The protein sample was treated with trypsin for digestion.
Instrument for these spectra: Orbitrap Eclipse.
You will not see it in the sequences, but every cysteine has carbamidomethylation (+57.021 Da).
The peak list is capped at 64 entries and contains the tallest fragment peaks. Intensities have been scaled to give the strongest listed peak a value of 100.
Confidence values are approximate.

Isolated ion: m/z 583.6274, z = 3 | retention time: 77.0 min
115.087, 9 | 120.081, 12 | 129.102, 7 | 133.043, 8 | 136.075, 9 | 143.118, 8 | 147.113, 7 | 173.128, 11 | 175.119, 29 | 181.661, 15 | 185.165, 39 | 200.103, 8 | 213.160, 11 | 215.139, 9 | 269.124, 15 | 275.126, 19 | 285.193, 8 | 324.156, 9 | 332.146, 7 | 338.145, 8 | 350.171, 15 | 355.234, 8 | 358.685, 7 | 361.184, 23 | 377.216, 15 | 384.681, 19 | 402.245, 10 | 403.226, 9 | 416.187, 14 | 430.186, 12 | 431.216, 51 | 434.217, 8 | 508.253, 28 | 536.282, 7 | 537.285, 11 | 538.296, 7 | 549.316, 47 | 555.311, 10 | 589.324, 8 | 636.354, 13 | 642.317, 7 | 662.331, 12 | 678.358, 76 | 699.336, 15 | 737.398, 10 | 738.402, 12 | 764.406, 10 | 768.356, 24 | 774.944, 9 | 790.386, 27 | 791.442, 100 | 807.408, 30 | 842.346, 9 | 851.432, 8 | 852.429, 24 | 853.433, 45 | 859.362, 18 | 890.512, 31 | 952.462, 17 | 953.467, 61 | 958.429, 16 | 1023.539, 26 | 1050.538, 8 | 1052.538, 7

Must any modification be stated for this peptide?
No, none.

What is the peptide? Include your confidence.
HHGVPNGCVLEFNLR
Confidence in the match: high

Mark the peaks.
120.081 (F immonium), 133.043 (C(cam) immonium), 175.119 (y_1), 185.165 (internal VL-CO), 213.160 (internal VL), 269.124 (internal PNG), 275.126 (b_2), 332.146 (b_3), 350.171 (b_7++), 402.245 (y_3), 430.186 (b_8++), 431.216 (b_4), 549.316 (y_4), 642.317 (b_6), 678.358 (y_5), 699.336 (b_7), 791.442 (y_6), 859.362 (b_8), 890.512 (y_7), 958.429 (b_9), 1050.538 (y_8)

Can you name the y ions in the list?
y1, y3, y4, y5, y6, y7 and y8.

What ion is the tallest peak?
The ion y_6 accounts for m/z 791.442: the last 6 residues (LEFNLR), charge 1+.